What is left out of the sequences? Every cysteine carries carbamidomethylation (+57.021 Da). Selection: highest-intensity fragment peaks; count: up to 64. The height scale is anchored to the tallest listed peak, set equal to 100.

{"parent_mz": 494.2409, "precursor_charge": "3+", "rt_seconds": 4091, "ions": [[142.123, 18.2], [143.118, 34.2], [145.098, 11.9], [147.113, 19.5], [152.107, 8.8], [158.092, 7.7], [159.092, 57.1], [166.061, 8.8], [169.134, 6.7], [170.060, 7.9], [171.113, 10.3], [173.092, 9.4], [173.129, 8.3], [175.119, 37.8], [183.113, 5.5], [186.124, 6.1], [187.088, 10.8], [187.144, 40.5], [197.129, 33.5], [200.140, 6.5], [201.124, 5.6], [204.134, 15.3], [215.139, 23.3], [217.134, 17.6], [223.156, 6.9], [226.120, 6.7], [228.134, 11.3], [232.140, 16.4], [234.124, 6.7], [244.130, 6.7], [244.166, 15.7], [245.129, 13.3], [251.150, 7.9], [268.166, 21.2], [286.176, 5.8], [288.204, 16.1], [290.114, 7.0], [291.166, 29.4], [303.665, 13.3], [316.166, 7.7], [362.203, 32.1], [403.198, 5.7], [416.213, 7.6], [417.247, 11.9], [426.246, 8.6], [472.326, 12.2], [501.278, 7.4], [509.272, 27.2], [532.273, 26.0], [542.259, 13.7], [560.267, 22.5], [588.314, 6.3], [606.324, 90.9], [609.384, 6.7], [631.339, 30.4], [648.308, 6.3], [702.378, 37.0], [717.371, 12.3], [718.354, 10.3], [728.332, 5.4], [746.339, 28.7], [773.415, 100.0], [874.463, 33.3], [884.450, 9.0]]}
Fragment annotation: 147.113 [y1 +K]; 204.134 [y2 +G]; 291.166 [y3 +S]; 362.203 [y4 +A]; 509.272 [y5 +F]; 606.324 [y6 +P]; 303.665 [y6 2+]; 416.213 [b4]; 560.267 [b6 +GS]; 746.339 [b7 +W]; 186.124 [y2-H2O]; 173.092 [y4-NH3 2+]; 588.314 [y6-H2O]; 542.259 [b6-H2O]; 728.332 [b7-H2O]; 718.354 [a7]; 316.166 [internal PFA]; 403.198 [internal PFAS]; 159.092 [immonium W]
Peptide: KTADGSWEPFASGK (0.99)
Calculated mass: 1479.6994 Da
Matched intensity: 35%
Bond coverage: 9 of 13
Protein match: Transthyretin (Ttr, P02767)
Taxon: Rattus norvegicus
Observed mass: 1479.701 Da
Order taken from the database: K1-D4, G5-S6
Probable co-eluting peptide: LTAAVDELR (2+, m/z 494.28): 175.119 [y1]; 215.139 [b2]; 286.176 [b3]; 288.204 [y2]; 417.247 [y3]; 532.273 [y4]; 631.339 [y5]; 702.378 [y6]; 773.415 [y7]; 874.463 [y8]

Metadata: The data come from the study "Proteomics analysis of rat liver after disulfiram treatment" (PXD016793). Taxonomy: Rattus norvegicus. The sample: strain: Sprague-Dawley; material: liver; treatment: none (standard diet alone); dose: 0 mg/kg body weight; medium: standard diet; time: 12 weeks. Protease for the digest: trypsin. Spectra were recorded on Q Exactive using HCD fragmentation.